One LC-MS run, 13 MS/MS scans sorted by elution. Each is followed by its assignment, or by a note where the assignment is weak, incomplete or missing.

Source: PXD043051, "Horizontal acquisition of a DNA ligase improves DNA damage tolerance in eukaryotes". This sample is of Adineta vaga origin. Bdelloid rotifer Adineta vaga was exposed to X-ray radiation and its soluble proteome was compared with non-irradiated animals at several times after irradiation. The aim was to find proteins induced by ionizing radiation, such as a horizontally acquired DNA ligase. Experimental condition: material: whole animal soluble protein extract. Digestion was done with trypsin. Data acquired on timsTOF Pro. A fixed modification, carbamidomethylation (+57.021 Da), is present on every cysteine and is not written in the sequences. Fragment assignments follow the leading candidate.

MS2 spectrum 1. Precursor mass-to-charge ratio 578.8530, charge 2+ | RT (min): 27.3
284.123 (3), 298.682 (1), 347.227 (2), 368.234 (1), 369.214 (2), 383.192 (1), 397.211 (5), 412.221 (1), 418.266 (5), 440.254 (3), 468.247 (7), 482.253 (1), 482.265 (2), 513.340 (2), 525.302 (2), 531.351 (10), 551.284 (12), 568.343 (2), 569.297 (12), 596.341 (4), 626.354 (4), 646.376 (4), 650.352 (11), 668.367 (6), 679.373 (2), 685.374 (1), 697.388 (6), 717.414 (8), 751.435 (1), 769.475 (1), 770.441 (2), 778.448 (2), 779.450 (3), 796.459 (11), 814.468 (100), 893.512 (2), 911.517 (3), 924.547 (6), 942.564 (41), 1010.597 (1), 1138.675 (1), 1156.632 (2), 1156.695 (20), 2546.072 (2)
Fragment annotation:
- PAD internal, 284.12
- y3, 347.23
- PADI internal, 397.21
- KPAD internal, 412.22
- y4, 418.27
- PADIA internal, 468.25
- y5-H2O, 513.34
- y5, 531.35
- PADIAT internal, 569.30
- b6, 626.35
- y6, 646.38
- y7, 717.41
- y8-H2O, 796.46
- y8, 814.47
- b9-H2O, 893.51
- b9, 911.52
- y9-H2O, 924.55
- y9, 942.56
- b10, 1010.60
- parent, 1156.70
Peptide call: TIKPADIATVK
Probability: 99%
Lower-ranked matches: -
Mass error: +4.4 ppm
Bond coverage: 9 of 10
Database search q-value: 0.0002
Stretches of unproven order: T1-I2

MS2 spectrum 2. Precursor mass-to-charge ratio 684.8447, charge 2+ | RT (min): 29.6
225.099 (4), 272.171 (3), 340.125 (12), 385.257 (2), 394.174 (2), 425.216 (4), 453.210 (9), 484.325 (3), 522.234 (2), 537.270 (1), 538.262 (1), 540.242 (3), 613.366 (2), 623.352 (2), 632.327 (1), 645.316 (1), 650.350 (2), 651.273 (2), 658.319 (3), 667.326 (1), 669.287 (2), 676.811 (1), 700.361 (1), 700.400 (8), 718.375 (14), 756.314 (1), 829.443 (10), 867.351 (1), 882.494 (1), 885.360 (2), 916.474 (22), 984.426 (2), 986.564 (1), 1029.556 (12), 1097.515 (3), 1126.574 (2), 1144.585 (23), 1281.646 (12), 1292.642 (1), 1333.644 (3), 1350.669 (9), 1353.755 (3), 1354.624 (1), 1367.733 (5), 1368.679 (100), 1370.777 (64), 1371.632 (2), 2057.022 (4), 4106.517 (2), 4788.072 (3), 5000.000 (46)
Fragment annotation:
- b2, 225.10
- y2, 272.17
- b3, 340.13
- y3, 385.26
- a4, 425.22
- b4, 453.21
- y4, 484.33
- b5-H2O, 522.23
- b5, 540.24
- y5, 613.37
- y11-H2O 2+, 632.33
- b6-H2O, 651.27
- b6, 669.29
- y6, 700.40
- b7, 756.31
- y7, 829.44
- b8-H2O, 867.35
- b8, 885.36
- y8, 916.47
- b9, 984.43
- y9, 1029.56
- b10, 1097.52
- y10-H2O, 1126.57
- y10, 1144.59
- y11, 1281.65
- parent, 1368.68
Peptide call: SHDISESEVIPR
Probability: 99%
Lower-ranked matches: -
Mass error: +4.9 ppm
Bond coverage: 10 of 11
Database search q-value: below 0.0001
Stretches of unproven order: P11-R12

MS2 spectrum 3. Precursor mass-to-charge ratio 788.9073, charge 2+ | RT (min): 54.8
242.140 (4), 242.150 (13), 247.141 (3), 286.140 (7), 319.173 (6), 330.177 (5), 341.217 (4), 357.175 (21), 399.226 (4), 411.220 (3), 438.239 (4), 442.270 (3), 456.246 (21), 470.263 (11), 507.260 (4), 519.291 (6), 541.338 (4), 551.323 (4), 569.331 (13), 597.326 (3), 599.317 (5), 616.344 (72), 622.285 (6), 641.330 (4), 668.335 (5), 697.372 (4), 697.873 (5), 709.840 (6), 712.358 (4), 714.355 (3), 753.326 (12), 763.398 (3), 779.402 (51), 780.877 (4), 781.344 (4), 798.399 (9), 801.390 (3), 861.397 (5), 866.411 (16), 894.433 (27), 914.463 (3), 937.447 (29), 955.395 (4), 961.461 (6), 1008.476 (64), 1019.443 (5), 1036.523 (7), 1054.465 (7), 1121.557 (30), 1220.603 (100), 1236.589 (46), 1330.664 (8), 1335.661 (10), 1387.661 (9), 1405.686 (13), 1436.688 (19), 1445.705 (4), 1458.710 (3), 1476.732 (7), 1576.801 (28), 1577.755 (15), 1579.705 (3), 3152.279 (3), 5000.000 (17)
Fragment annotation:
- b3, 242.15
- AVD internal, 286.14
- y3, 319.17
- b4, 341.22
- AAVD internal, 357.18
- AVDI internal, 399.23
- b5-H2O, 438.24
- b5, 456.25
- y5, 519.29
- a6, 541.34
- b6-H2O, 551.32
- b6, 569.33
- y6-NH3, 599.32
- y6, 616.34
- y12 2+, 668.34
- y7, 779.40
- b8, 798.40
- y8, 894.43
- b9, 961.46
- y9, 1008.48
- y10, 1121.56
- y11, 1236.59
- y12, 1335.66
- parent, 1576.80
Peptide call: VAAVDINDYPSLSGR
Probability: 99%
Lower-ranked matches: -
Mass error: +6.8 ppm
Bond coverage: 9 of 14
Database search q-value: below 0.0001
Stretches of unproven order: V1-A3, S11-L12, S13-R15

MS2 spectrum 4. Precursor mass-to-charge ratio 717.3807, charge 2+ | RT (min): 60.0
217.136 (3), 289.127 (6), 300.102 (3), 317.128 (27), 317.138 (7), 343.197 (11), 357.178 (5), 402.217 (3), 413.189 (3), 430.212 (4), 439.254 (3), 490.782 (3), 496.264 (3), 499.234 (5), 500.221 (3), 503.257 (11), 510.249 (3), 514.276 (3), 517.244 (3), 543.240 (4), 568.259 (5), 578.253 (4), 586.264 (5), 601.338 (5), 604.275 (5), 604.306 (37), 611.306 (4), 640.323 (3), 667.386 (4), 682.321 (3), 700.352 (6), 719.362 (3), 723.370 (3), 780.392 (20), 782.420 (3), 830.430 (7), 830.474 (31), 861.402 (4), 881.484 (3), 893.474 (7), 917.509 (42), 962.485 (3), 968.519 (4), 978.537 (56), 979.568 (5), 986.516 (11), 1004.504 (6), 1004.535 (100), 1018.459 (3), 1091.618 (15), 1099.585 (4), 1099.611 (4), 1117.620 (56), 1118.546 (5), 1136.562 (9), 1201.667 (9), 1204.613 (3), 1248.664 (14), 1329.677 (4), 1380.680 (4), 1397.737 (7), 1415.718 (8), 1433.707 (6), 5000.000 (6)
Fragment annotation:
- b3-NH3, 300.10
- b3, 317.13
- LTQ internal, 343.20
- a4, 402.22
- b4-NH3, 413.19
- b4, 430.21
- b5-H2O, 499.23
- b5-NH3, 500.22
- y4, 503.26
- b5, 517.24
- b6-H2O, 586.26
- b6, 604.28
- y5, 604.31
- y7, 830.47
- y8, 917.51
- y9, 1004.54
- y10-H2O, 1099.61
- y10, 1117.62
- y11, 1248.66
Peptide call: NAMLSSLLTQEAR
Probability: 99%
Lower-ranked matches: -
Mass error: +8.7 ppm
Bond coverage: 7 of 12
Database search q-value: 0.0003
Stretches of unproven order: N1-A2, Q10-R13

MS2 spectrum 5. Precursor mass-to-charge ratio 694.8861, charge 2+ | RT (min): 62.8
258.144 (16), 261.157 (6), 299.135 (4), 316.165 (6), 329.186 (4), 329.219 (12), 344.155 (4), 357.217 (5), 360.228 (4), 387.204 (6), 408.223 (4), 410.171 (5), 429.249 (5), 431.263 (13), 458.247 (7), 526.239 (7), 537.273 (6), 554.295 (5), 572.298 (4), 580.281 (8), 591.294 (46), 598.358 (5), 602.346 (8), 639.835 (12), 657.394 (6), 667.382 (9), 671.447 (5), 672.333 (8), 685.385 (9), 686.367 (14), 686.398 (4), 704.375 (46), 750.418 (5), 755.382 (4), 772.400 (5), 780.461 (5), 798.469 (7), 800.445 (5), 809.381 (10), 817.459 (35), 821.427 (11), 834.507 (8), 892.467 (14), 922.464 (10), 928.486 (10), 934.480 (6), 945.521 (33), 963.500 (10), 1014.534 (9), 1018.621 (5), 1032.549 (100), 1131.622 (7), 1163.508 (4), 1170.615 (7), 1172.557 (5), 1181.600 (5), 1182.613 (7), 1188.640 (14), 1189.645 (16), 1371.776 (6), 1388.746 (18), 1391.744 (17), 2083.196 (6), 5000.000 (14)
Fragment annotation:
- b3, 258.14
- y2, 261.16
- a4, 329.22
- b4, 357.22
- y3, 360.23
- LIC internal, 387.20
- y4, 431.26
- b6-H2O, 554.30
- b6, 572.30
- y5, 591.29
- a7, 657.39
- b7-H2O, 667.38
- b7, 685.39
- parent-NH3 2+, 686.37
- y6, 704.38
- b8-H2O, 780.46
- b8, 798.47
- y7-NH3, 800.45
- y7, 817.46
- y8-NH3, 928.49
- y8, 945.52
- y9-H2O, 1014.53
- y9, 1032.55
- y10, 1131.62
- y11-H2O, 1170.62
- y11, 1188.64
- y11 isotope, 1189.65
Peptide call: SLGVSQLICAVNK
Probability: 99%
Lower-ranked matches: -
Mass error: +6.0 ppm
Bond coverage: 10 of 12
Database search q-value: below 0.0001
Stretches of unproven order: S1-L2, N12-K13

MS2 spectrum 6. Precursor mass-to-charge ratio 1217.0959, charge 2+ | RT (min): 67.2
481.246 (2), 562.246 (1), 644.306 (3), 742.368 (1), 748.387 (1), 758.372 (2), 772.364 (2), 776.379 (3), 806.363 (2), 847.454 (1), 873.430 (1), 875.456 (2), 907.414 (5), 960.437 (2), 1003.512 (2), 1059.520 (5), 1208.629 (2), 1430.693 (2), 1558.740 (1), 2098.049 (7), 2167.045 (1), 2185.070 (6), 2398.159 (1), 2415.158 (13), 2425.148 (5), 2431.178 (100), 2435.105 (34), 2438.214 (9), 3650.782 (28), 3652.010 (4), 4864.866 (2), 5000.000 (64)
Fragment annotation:
- y4, 481.25
- y5, 644.31
- y6, 772.36
- a8, 847.45
- b8, 875.46
- y8, 960.44
- b9, 1003.51
- y9, 1059.52
- y13, 1430.69
- y14, 1558.74
Peptide call: IFSPETISQGNTVVSTQYGYNK
Probability: 90%
Lower-ranked matches: -
Mass error: -3.6 ppm
Bond coverage: 7 of 21
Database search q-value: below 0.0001
Stretches of unproven order: I1-S8, G10-V13, S15-T16, G19-K22

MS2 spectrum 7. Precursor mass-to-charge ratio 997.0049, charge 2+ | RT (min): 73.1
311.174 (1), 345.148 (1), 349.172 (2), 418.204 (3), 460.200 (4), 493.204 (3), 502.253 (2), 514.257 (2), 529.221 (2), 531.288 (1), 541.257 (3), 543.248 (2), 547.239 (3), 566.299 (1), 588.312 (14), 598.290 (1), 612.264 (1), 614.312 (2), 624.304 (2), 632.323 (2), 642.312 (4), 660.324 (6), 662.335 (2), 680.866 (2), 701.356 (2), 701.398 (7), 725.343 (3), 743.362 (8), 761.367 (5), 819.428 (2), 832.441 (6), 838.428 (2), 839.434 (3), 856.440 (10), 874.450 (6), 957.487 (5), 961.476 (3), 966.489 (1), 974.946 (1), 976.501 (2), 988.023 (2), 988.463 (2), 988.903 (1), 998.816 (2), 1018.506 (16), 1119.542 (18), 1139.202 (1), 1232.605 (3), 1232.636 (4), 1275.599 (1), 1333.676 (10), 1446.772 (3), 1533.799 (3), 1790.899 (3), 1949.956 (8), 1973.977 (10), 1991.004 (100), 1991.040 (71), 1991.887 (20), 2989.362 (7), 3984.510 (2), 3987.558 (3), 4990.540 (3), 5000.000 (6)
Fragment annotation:
- y3, 418.20
- b4, 460.20
- y4-NH3, 514.26
- b5-H2O, 529.22
- y4, 531.29
- b5, 547.24
- y5, 588.31
- a6, 632.32
- b6-H2O, 642.31
- b6, 660.32
- y6, 701.40
- b7-H2O, 743.36
- b7, 761.37
- y7, 832.44
- b8-H2O, 856.44
- b8, 874.45
- b9-H2O, 957.49
- y8, 961.48
- y9, 1018.51
- y10, 1119.54
- y11, 1232.64
- b12-NH3, 1275.60
- y12, 1333.68
- y13, 1446.77
- y14, 1533.80
- y16, 1790.90
Peptide call: TTEQSLTITGEMLGLDQR
Probability: 99%
Lower-ranked matches: -
Mass error: +6.0 ppm
Bond coverage: 13 of 17
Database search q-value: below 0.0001
Stretches of unproven order: E3-Q4, D16-R18

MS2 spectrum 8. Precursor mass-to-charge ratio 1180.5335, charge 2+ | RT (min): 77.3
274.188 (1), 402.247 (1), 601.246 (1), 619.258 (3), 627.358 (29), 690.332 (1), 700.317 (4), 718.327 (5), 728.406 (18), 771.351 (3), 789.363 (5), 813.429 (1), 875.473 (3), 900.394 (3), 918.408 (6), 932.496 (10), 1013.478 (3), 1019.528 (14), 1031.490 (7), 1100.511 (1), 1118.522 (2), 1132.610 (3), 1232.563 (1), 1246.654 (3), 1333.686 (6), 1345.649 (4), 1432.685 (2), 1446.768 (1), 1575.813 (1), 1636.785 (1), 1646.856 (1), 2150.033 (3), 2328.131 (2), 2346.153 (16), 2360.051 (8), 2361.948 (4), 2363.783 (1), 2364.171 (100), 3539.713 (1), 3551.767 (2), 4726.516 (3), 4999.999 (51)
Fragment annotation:
- b7, 813.43
- parent, 2360.05
Peptide call: VNVQCVLFFDCDEQTCVAR
Probability: 60%
Lower-ranked matches: PSEIGM(+15.99)YLCNCVKNNQFNR (confidence 5%)

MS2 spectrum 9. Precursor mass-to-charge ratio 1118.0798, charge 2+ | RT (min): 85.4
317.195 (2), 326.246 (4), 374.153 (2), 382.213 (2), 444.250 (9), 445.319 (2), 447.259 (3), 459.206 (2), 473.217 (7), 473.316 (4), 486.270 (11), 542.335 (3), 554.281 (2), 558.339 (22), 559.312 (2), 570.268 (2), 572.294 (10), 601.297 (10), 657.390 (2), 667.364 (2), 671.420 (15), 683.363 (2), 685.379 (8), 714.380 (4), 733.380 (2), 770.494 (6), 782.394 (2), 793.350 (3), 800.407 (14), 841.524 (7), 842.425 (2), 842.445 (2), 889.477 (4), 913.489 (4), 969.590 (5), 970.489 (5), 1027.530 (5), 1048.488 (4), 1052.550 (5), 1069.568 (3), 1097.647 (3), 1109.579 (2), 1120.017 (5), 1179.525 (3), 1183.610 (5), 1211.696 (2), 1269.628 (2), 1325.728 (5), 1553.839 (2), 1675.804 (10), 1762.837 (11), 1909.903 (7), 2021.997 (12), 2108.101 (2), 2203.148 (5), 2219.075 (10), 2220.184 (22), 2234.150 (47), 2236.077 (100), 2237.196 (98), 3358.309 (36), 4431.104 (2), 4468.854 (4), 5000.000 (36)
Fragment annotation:
- b3, 326.25
- a4, 445.32
- b4, 473.32
- y4, 486.27
- b5-H2O, 542.34
- y5, 601.30
- b6, 657.39
- y6, 714.38
- y7, 842.45
- b8, 889.48
- y8, 970.49
- b9, 1052.55
- y9, 1069.57
- parent-NH3 2+, 1109.58
- y10, 1183.61
- y14, 1675.80
- y15, 1762.84
- y16, 1909.90
Peptide call: VILFSPTMYNVQQLDPDVR
Probability: 90%
Lower-ranked matches: -
Mass error: +2.0 ppm
Bond coverage: 12 of 18
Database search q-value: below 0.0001
Stretches of unproven order: V1-L3, T7-M8, P16-R19

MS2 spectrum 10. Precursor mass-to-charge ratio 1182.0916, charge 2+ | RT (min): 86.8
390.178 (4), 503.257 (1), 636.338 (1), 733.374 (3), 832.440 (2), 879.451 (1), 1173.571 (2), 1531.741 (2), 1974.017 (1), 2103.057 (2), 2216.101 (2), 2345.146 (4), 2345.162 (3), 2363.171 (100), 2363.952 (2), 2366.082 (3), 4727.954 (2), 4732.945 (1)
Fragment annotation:
- b3, 390.18
- b4, 503.26
- y5, 636.34
- b6, 733.37
- b7, 832.44
- y7, 879.45
- parent-NH3 2+, 1173.57
- y12, 1531.74
- y16, 1974.02
- y18, 2216.10
- parent, 2363.17
Peptide call: FNQIMVVFNYVEDKDVFQK
Probability: 90%
Lower-ranked matches: -
Mass error: +0.8 ppm
Bond coverage: 7 of 18
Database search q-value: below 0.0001
Stretches of unproven order: N2-Q3, M5-V6, F8-E12, D13-K14, D15-K19

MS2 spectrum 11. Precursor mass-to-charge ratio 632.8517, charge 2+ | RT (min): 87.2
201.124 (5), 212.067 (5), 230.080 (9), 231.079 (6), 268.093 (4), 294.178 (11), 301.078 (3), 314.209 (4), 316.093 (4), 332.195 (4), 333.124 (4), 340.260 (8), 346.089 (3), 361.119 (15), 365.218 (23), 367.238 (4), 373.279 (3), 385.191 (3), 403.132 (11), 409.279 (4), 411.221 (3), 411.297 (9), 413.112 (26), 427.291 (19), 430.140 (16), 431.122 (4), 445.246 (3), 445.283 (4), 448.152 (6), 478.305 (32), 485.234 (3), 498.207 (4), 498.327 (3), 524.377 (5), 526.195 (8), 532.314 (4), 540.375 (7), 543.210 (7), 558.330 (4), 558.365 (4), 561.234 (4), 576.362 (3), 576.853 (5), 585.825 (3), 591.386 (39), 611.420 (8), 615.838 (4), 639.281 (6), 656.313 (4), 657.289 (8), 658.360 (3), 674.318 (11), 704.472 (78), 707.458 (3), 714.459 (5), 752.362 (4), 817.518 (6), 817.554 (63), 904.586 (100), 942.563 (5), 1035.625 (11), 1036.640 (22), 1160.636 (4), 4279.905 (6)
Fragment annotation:
- SI internal, 201.12
- b2-H2O, 212.07
- b2, 230.08
- y2, 294.18
- SII internal, 314.21
- IAF internal, 332.20
- a3, 333.12
- III internal, 340.26
- b3, 361.12
- y3, 365.22
- y7 2+, 409.28
- IIIA internal, 411.30
- SIII internal, 427.29
- b4-H2O, 430.14
- b4-NH3, 431.12
- MSII internal, 445.25
- IIAF internal, 445.28
- b4, 448.15
- y4, 478.31
- b5, 561.23
- y5, 591.39
- b6-H2O, 656.31
- b6-NH3, 657.29
- b6, 674.32
- y6, 704.47
- y7, 817.55
- y8, 904.59
- y9, 1035.63
Peptide call: DNMSIIIIAFK
Probability: 50%
Lower-ranked matches: DNMSLIIIAFK (confidence 50%)

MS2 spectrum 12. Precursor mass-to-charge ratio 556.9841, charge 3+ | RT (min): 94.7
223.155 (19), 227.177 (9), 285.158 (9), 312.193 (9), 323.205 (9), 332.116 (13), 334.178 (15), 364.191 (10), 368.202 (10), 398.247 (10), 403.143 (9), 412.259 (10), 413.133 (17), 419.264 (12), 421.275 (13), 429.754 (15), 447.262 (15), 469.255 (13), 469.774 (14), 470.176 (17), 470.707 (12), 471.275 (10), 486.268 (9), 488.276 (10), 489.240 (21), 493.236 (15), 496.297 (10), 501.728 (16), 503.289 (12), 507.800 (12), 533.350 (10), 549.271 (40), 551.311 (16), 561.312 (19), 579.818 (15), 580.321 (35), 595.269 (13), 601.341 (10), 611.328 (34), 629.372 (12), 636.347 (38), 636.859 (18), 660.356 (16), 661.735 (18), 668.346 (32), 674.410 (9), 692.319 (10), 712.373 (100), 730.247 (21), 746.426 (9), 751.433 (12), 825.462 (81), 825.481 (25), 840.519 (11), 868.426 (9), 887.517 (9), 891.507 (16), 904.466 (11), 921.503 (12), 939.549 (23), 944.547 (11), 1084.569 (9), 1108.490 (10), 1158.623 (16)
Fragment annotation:
- b3, 285.16
- LGY internal, 334.18
- b4, 398.25
- LLGY internal, 447.26
- y8 2+, 469.77
- y4, 496.30
- y9 2+, 551.31
- y10 2+, 579.82
- y5, 611.33
- y11 2+, 636.35
- y6, 712.37
- y7, 825.46
- y8-NH3, 921.50
- b9-H2O, 939.55
- y9-NH3, 1084.57
- y10, 1158.62
Peptide call: GLNLLGYILTDIAHR
Probability: 99%
Lower-ranked matches: -
Mass error: -3.2 ppm
Bond coverage: 9 of 14
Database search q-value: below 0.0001
Stretches of unproven order: G1-N3, I12-R15

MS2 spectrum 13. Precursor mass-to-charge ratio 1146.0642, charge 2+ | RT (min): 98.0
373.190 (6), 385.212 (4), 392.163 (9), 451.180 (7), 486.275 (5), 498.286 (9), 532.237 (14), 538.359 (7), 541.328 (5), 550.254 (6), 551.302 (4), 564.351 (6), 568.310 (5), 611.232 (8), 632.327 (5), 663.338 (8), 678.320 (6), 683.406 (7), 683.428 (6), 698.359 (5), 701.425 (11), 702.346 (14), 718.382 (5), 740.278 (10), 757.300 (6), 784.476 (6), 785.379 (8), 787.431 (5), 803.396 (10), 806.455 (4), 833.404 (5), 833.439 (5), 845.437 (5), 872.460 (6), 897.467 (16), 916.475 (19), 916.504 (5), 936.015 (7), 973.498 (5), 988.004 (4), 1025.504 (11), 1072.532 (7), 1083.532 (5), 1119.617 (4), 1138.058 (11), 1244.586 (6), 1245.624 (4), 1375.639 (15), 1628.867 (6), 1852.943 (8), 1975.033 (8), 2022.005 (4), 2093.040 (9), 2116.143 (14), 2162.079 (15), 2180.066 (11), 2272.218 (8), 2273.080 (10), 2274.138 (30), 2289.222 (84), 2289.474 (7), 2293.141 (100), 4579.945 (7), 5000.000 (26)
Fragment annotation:
- b3, 373.19
- b4, 486.28
- y4, 564.35
- b6, 702.35
- b7-H2O, 785.38
- b7, 803.40
- b8, 916.48
- y16 2+, 1025.50
- y9, 1244.59
- y10, 1375.64
Peptide call: LQMLTDTIMYDCIEYLLR
Probability: 90%
Lower-ranked matches: -
Mass error: +4.0 ppm
Bond coverage: 8 of 17
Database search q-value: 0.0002
Stretches of unproven order: L1-Q2, T5-D6, Y10-E14, Y15-R18